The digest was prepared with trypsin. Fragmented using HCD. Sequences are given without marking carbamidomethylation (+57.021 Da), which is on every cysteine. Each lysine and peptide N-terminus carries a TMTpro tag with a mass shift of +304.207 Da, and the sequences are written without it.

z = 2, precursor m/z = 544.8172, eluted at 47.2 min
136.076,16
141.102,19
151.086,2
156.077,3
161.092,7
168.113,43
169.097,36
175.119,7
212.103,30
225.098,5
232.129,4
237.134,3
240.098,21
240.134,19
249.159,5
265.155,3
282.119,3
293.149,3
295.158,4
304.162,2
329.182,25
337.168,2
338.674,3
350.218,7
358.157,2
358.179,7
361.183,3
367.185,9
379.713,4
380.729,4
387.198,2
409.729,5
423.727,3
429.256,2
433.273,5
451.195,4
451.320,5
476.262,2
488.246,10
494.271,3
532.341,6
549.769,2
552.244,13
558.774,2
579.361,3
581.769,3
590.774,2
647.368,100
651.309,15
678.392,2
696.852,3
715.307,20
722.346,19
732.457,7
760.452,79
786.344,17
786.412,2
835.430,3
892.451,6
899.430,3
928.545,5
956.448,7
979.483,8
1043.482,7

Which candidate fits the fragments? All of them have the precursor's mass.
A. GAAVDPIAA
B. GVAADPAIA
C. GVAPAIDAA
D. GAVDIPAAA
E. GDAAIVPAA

Answer: D
Per candidate, the matched b and y ions number 3 for A, 1 for B, 3 for C, 8 for D and 2 for E.

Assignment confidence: 99%
Marked peaks: 647.37 = b4; 760.45 = b5; 329.18 = y4; 240.13 = int PAA; 161.09 = y2; 732.46 = a5; 532.34 = b3; 433.27 = b2; 928.55 = b7; 232.13 = y3